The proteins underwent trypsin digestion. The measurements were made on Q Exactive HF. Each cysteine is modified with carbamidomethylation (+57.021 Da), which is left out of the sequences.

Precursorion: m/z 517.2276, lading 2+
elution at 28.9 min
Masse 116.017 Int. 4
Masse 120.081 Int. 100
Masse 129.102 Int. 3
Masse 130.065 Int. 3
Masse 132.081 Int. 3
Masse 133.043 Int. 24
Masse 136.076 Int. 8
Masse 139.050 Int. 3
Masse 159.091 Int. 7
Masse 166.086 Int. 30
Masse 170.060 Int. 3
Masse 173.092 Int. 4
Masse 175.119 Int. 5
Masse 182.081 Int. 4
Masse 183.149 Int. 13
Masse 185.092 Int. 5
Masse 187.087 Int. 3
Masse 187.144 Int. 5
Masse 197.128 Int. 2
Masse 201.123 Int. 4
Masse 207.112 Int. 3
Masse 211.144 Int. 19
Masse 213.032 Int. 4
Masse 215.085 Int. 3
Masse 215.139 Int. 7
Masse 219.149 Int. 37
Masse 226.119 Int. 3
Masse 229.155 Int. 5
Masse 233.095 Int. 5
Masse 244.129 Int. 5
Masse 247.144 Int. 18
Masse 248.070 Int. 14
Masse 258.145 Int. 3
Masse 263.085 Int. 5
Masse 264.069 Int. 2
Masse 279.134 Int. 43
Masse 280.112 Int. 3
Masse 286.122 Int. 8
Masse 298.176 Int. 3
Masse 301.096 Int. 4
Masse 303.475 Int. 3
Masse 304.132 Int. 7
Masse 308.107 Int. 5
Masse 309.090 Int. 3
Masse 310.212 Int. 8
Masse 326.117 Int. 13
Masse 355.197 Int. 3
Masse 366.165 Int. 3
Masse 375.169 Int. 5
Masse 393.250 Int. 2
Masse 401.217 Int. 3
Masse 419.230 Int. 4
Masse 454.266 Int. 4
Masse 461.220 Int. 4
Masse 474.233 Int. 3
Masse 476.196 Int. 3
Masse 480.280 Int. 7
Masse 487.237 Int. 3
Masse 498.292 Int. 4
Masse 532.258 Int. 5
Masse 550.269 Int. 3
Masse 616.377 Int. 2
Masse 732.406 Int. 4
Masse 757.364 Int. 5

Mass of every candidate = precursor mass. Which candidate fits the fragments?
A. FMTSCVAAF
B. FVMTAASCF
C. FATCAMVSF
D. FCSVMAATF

FVMTAASCF, choice B. Ion matches (b and y): 1 for A, 4 for B, 1 for C and 2 for D.

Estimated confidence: 98%
Annotated peaks: 120.081 [imm(F)] | 133.043 [imm(C(cam))] | 166.086 [y1] | 219.149 [a2] | 226.119 [internal-TAA-H2O] | 244.129 [internal-TAA] | 247.144 [b2] | 286.122 [internal-MTA-H2O] | 304.132 [internal-MTA] | 308.107 [y2-H2O] | 326.117 [y2] | 375.169 [internal-MTAA] | 461.220 [b4-H2O] | 532.258 [b5-H2O] | 550.269 [b5]